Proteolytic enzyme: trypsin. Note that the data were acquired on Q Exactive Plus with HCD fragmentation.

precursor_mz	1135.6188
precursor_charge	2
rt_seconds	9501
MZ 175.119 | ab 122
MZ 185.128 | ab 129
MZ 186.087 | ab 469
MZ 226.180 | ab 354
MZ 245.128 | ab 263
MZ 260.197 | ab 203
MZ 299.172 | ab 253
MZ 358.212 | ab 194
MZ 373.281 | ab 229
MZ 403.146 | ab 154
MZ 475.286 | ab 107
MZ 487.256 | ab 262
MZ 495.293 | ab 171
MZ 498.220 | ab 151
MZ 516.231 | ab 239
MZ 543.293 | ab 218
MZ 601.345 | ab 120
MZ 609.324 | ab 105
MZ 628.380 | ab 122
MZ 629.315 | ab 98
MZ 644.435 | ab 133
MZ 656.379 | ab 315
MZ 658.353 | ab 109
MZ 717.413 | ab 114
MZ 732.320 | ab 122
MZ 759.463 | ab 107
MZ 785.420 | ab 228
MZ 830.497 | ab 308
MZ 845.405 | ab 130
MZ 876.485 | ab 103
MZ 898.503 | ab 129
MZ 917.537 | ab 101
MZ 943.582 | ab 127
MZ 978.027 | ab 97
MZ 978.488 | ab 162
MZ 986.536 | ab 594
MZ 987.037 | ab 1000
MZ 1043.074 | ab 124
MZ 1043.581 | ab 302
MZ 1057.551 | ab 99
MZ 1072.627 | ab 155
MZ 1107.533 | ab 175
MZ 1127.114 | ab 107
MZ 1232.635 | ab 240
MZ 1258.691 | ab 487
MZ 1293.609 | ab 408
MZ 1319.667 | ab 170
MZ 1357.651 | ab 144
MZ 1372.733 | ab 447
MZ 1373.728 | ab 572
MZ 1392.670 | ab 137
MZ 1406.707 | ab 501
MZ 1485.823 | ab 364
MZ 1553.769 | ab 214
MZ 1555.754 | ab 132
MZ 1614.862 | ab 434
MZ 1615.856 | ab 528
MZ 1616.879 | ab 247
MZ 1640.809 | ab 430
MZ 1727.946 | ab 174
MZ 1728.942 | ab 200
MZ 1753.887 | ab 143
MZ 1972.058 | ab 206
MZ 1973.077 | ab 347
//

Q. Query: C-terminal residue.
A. Lysine [K].

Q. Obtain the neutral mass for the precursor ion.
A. Mass (neutral) 2269.223 Da, computed as (m/z − 1.00728) × 2.

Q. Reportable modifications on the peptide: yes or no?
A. Negative.

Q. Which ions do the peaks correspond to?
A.
186.087	b2
260.197	y2
299.172	b3
358.212	internal LPF
373.281	y3
487.256	internal PFIE
543.293	b5
628.380	a6
644.435	y6
656.379	b6
759.463	y7
785.420	b7
830.497	y8
898.503	b8
943.582	y9
978.027	y18-NH3^2
986.536	y18^2
987.037	y18^2 isotope
1043.074	y19^2
1043.581	y19^2 isotope
1072.627	y10
1127.114	p-NH3^2
1258.691	y12
1372.733	y13
1373.728	y13 isotope
1485.823	y14
1614.862	y15
1615.856	y15 isotope
1727.946	y16
1728.942	y16 isotope
1972.058	y18
1973.077	y18 isotope

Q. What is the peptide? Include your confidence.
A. GQLPFIELNGEEIADSAIIIK (almost certain, 99%)

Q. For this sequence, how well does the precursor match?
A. m/z calculated: 1135.6176. Resulting error: +1.1 ppm.